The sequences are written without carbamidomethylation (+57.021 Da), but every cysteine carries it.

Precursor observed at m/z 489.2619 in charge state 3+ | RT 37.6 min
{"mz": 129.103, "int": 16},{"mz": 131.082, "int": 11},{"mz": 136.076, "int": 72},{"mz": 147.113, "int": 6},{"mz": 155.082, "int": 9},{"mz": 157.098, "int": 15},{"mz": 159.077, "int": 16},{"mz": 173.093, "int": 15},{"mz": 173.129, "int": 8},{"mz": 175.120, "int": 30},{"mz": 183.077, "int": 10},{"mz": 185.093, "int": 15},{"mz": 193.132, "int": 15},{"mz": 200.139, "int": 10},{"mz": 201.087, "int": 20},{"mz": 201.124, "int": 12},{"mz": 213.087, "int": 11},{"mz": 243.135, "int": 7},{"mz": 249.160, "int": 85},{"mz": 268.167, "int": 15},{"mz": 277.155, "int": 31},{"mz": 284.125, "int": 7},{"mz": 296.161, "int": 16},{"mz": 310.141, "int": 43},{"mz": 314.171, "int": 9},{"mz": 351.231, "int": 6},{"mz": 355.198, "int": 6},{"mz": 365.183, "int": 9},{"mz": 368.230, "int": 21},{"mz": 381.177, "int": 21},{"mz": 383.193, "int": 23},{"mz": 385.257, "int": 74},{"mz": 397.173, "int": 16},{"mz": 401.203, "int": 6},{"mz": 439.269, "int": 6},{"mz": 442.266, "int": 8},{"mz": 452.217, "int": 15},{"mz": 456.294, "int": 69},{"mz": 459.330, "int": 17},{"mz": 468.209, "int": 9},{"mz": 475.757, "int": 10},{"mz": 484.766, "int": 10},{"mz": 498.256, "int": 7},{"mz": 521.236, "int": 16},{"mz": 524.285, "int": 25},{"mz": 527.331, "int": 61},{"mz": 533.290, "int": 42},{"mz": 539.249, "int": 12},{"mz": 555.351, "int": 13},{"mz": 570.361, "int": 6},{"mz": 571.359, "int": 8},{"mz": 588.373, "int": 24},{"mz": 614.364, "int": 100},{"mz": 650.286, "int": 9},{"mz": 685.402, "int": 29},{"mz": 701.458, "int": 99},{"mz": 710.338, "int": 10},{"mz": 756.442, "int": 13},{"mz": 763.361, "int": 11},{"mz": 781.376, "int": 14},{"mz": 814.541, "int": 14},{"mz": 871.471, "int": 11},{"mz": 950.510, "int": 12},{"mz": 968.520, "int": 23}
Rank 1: EAISPPDAASAAPLR, very high
Molecular formula: C63H104N18O22; Calculated monoisotopic mass: 1464.7573 Da; Source protein: Erythropoietin (EPO, P01588); Residues: 144-158; Protein's organism: Homo sapiens; Observed mass: 1464.764 Da
Matched peaks: [(131.082, "int(AS-28)"), (157.098, "int(SP-28)"), (159.077, "int(AS)"), (173.093, "a2"), (173.129, "int(IS-28)"), (175.120, "y1"), (183.077, "b2-18"), (185.093, "int(SP)"), (193.132, "y3(2+)"), (201.087, "b2"), (201.124, "int(IS)"), (213.087, "int(PD)"), (284.125, "int(PDA)"), (296.161, "b3-18"), (310.141, "int(PPD)"), (314.171, "b3"), (368.230, "y3-17"), (381.177, "int(PPDA)"), (383.193, "b4-18"), (385.257, "y3"), (397.173, "int(SPPD)"), (401.203, "b4"), (439.269, "y4-17"), (452.217, "int(PPDAA)"), (456.294, "y4"), (475.757, "y10-18(2+)"), (484.766, "y10(2+)"), (498.256, "b5"), (524.285, "y11-18(2+)"), (527.331, "y5"), (533.290, "y11(2+)"), (539.249, "int(PPDAAS)"), (614.364, "y6"), (685.402, "y7"), (710.338, "b7"), (756.442, "y8"), (763.361, "b8-18"), (781.376, "b8"), (871.471, "y9"), (950.510, "y10-18"), (968.520, "y10")]

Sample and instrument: Organism of origin: Homo sapiens. The enzyme used for digestion was trypsin. Dissociation method: HCD.